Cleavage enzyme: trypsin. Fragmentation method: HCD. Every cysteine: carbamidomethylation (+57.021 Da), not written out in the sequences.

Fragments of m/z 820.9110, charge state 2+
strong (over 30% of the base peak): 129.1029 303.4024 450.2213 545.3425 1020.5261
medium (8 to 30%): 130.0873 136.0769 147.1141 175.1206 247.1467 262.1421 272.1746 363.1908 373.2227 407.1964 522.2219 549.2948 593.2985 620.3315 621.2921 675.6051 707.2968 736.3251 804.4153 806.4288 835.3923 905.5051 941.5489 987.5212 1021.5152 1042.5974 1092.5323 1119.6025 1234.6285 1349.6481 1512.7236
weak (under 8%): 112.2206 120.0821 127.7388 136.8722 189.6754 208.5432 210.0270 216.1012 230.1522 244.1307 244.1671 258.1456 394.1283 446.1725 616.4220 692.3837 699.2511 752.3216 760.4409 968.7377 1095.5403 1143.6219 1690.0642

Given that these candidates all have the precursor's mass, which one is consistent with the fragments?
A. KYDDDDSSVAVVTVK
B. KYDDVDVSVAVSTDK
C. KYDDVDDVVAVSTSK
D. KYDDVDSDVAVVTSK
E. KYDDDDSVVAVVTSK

B; KYDDVDVSVAVSTDK. The counts of b and y ions that match are 7 for A, 19 for B, 11 for C, 11 for D and 7 for E.

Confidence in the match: firm
Peak annotations: y(1) at 147.11; y(2) at 262.14; y(3) at 363.19; y(4) at 450.22; y(5) at 549.29; y(6) at 620.33; y(8) at 806.43; y(9) at 905.51; y(10) at 1020.53; y(11) at 1119.60; y(12) at 1234.63; y(13) at 1349.65; y(14) at 1512.72; b(3) at 407.20; b(4) at 522.22; b(5) at 621.29; b(6) at 736.33; b(7) at 835.39; b(10) at 1092.53; y(1)-H2O at 129.10; y(1)-NH3 at 130.09; y(2)-H2O at 244.13; a(5) at 593.30; internal SVA at 258.15; internal YDD at 394.13; Y immonium at 136.08